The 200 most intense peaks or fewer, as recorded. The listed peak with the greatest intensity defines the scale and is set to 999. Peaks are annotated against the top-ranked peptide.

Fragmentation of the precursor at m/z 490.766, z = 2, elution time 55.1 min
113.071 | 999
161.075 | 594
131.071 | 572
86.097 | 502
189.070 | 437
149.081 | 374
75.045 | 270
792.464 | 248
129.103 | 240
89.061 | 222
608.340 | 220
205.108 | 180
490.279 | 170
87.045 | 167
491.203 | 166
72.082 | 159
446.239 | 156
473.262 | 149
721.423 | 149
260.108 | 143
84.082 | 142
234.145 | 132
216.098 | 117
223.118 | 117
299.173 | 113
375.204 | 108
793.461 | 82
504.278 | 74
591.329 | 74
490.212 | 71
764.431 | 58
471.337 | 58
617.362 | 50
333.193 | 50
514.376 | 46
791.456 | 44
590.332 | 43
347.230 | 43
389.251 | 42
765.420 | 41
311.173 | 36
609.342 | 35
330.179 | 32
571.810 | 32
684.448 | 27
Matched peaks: 234.145 (y2 +SK), 347.230 (y3 +I), 608.340 (y5 +NF), 721.423 (y6 +I), 792.464 (y7 +A), 189.070 (b2 +GM), 260.108 (b3 +A), 129.103 (y1-H2O), 590.332 (y5-H2O), 161.075 (a2), 299.173 (int. AIN), 375.204 (int. INF), 446.239 (int. AINF), 84.082 (immonium K-NH3), 86.097 (immonium L/I), 609.342 (y5 iso1), 793.461 (y7 iso1)
Top hit: GMAINFISK
Probability correct: 0.99
PTMs: none | Elemental formula: C44H73N11O12S | Calculated monoisotopic mass: 979.5161 Da | Matched intensity: 44% | Backbone bonds with an ion: 5 of 8 | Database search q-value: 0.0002 | Organism: Plasmodium falciparum | Precursor neutral mass: 979.517 Da

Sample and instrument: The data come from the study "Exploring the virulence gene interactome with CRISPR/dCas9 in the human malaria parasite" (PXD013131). Taxonomy: Plasmodium falciparum 3D7. The sample: strain: 3D7. For digestion, trypsin was used. Instrument and fragmentation method: Q Exactive HF-X, HCD.